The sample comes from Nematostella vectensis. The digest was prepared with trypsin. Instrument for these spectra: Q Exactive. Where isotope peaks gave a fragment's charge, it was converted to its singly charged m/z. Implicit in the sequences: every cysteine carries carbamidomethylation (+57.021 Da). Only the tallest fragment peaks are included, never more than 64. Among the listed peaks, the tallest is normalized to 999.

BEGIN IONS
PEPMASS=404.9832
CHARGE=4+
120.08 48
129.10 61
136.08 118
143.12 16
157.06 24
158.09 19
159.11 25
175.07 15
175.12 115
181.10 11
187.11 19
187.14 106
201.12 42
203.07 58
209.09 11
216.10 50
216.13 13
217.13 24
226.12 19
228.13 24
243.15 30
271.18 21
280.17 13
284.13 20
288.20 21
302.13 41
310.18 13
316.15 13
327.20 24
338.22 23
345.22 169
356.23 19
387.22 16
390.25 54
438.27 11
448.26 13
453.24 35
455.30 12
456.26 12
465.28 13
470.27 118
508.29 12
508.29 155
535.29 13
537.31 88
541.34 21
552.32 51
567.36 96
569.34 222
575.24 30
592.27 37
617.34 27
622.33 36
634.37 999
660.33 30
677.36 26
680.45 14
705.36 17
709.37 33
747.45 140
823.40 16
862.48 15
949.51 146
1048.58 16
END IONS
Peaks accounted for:
* 175.12 = y1 +R
* 390.25 = y3 +SK
* 537.31 = y4 +F
* 634.37 = y5 +P
* 747.45 = y6 +I
* 862.48 = y7 +D
* 949.51 = y8 +S
* 1048.58 = y9 +V
* 243.15 = b2 +NK
* 356.23 = b3 +L
* 470.27 = b4 +N
* 569.34 = b5 +V
* 158.09 = y1-NH3
* 617.34 = y5-NH3
* 226.12 = b2-NH3
* 338.22 = b3-H2O
* 453.24 = b4-NH3
* 552.32 = b5-NH3
* 541.34 = a5
* 159.11 = internal-VS-CO
* 175.07 = internal-SD-CO
* 187.11 = internal-VS
* 203.07 = internal-SD
* 216.13 = internal-SK
* 228.13 = internal-LN
* 284.13 = internal-VSD-H2O
* 302.13 = internal-VSD
* 316.15 = internal-SDI
* 327.20 = internal-LNV
* 455.30 = internal-KLNV
* 120.08 = Imm-F
Candidate peptides:
- NKLNVVSDIPFSKR - 0.99
PTMs: none
Elemental formula: C72H121N21O21
Calculated mass: 1615.9046 Da
Backbone bonds with an ion: 11 of 13
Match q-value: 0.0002
Taxon: Nematostella vectensis
Precursor neutral mass: 1615.904 Da
Residues whose order the peaks leave open: N1-K2, S12-K13